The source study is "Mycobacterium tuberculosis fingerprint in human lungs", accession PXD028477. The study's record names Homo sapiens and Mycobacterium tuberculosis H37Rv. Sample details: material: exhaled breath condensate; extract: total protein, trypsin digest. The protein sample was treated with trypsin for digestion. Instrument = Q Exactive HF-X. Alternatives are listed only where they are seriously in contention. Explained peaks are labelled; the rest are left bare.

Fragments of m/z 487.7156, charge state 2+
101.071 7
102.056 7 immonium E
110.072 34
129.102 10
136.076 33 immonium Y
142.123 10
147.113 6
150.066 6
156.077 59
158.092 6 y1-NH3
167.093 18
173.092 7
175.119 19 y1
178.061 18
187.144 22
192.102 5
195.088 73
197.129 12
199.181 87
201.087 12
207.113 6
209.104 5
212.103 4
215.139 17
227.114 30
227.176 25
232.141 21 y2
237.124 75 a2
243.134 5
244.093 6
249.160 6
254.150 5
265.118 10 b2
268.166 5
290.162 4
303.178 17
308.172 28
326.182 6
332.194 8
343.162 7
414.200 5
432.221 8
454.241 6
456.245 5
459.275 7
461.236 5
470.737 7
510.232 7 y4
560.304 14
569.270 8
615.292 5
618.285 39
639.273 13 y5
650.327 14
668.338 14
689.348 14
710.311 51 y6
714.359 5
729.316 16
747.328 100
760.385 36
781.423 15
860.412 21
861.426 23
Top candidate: TYAEYDGR
Confidence: 99%
PTMs: none; Elemental formula: C42H59N11O16; Monoisotopic mass: 973.4141 Da; Mass error: +2.6 ppm; Source protein: Esterase Rv1288 (Rv1288, P9WM39); Species: Mycobacterium tuberculosis; Order taken from the database: T1-Y2, Y5-D6